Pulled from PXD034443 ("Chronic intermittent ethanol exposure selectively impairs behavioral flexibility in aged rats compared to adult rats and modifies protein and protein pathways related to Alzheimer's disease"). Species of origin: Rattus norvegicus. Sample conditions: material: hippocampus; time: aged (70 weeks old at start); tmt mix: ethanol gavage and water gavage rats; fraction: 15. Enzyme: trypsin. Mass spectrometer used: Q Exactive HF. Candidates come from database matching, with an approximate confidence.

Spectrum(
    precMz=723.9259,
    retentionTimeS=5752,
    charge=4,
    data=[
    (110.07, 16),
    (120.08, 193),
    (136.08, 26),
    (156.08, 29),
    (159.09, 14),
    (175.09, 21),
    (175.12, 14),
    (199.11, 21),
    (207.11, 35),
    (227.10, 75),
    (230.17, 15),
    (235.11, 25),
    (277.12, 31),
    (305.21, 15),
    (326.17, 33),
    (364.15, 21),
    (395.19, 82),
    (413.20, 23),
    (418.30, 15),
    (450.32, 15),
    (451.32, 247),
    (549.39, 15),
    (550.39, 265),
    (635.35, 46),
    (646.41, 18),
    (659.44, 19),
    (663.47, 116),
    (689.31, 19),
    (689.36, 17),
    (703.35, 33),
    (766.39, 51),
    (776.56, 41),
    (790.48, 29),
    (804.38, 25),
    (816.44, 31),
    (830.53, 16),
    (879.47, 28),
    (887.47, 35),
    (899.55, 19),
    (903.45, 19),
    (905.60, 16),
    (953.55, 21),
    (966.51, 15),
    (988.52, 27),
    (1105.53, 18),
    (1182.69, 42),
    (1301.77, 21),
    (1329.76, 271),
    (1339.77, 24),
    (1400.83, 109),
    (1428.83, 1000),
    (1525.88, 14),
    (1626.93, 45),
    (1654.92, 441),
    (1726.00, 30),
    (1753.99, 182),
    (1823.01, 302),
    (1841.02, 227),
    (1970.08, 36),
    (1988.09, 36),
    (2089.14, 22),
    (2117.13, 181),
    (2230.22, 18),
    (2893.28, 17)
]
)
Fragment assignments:
451.32	y1 +K[TMTpro]
550.39	y2 +V
663.47	y3 +L
776.56	y4 +L
905.60	y5 +E
1182.69	b9
1329.76	b10 +F
1428.83	b11 +V
1525.88	b12 +P
1654.92	b13 +E
1753.99	b14 +V
1841.02	b15 +S
1988.09	b16 +F
2117.13	b17 +E
2230.22	b18 +L
1823.01	b15-H2O
1970.08	b16-H2O
1301.77	a10
1400.83	a11
1626.93	a13
1726.00	a14
2089.14	a17
199.11	int(PE-CO)
207.11	int(SF-CO)
227.10	int(PE)
235.11	int(SF)
277.12	int(FE)
326.17	int(VPE)
364.15	int(SFE)
413.20	int(PEVS)
689.31	int(PEVSFE)
120.08	immonium F
305.21	whole tag
Match: [TMTpro]-NATGPRPALFVPEVSFELLVK[TMTpro]
Conf.: secure
Modified residues: a TMTpro tag on the N-terminus and a TMTpro tag on K21 | Elemental formula: C123[13C]14H220N28[15N]4O35 | Monoisotopic mass: 2891.6770 Da | Precursor mass error: -0.9 ppm | Precursor neutral mass: 2891.674 Da | Stretches of unproven order: N1-L9